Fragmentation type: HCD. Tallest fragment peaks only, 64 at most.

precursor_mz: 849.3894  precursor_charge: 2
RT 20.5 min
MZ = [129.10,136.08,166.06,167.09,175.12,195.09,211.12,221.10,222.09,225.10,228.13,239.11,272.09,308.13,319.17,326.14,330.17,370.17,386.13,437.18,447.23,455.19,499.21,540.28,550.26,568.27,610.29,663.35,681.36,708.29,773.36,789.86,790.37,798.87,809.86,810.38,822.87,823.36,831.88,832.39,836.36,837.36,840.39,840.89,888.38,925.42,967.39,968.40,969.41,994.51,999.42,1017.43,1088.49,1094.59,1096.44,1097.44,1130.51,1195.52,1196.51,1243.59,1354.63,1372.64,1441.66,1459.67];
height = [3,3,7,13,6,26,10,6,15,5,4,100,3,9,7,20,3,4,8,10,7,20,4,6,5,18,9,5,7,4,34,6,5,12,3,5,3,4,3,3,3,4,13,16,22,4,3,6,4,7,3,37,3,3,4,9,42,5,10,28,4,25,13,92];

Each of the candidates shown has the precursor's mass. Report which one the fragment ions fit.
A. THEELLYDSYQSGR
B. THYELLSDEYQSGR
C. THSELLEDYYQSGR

Select C (THSELLEDYYQSGR). Totals of matched b and y ions: 8 for A, 8 for B and 19 for C.

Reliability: 99%
Ions assigned:
- imm Y, 136.08
- y(1), 175.12
- a(2), 211.12
- b(2)-H2O, 221.10
- internal HS, 225.10
- b(2), 239.11
- b(3)-H2O, 308.13
- y(3), 319.17
- b(3), 326.14
- internal SEL, 330.17
- b(4)-H2O, 437.18
- y(4), 447.23
- b(4), 455.19
- a(5), 540.28
- b(5)-H2O, 550.26
- b(5), 568.27
- y(5), 610.29
- b(6)-H2O, 663.35
- b(6), 681.36
- y(6), 773.36
- y(13)-H2O(2+), 789.86
- y(13)(2+), 798.87
- p-H2O(2+), 840.39
- p-H2O(2+) M+1, 840.89
- y(7), 888.38
- b(8), 925.42
- y(8)-H2O, 999.42
- y(8), 1017.43
- b(9), 1088.49
- y(9), 1130.51
- y(10), 1243.59
- y(11)-H2O, 1354.63
- y(11), 1372.64
- y(12)-H2O, 1441.66
- y(12), 1459.67